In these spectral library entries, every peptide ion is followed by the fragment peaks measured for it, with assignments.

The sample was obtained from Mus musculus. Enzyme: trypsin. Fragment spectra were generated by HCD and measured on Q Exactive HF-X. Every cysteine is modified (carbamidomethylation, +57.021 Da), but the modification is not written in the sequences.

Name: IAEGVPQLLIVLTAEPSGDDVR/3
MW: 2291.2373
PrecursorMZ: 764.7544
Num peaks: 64
102.056 11 immonium E
110.072 12
120.081 27
126.092 12
129.102 14
136.076 26
147.113 10
154.086 37
157.134 12 a2
173.093 12
175.120 10 y1
185.129 15 b2
197.129 10
199.108 12
199.181 20
201.123 11
215.140 9
217.135 18
226.120 10
227.103 11
227.177 19
274.188 40 y2
301.154 54
303.929 69
329.181 11
339.204 16 int. PQL
357.179 14 int. AEGV
371.191 9 b4
372.229 9
373.179 16 y7++
389.211 15 y3
400.222 48
430.240 51
442.269 13 a5
452.288 17 int. PQLL
470.262 25 b5
529.263 35
543.325 9
565.376 9 int. PQLLI
567.362 9
570.360 9
642.354 11
648.305 11 y6
664.442 12 int. PQLLIV
691.983 9
715.369 10
737.390 9
745.348 100 y7
753.880 9
758.413 27
874.394 27 y8
887.459 26
915.483 10
915.973 15
921.544 18 b9
945.428 27 y9
1000.534 31
1024.517 21
1034.620 18 b10
1046.467 34 y10
1129.574 21
1139.731 13
1159.557 18 y11
2031.191 9
Reliability: very strong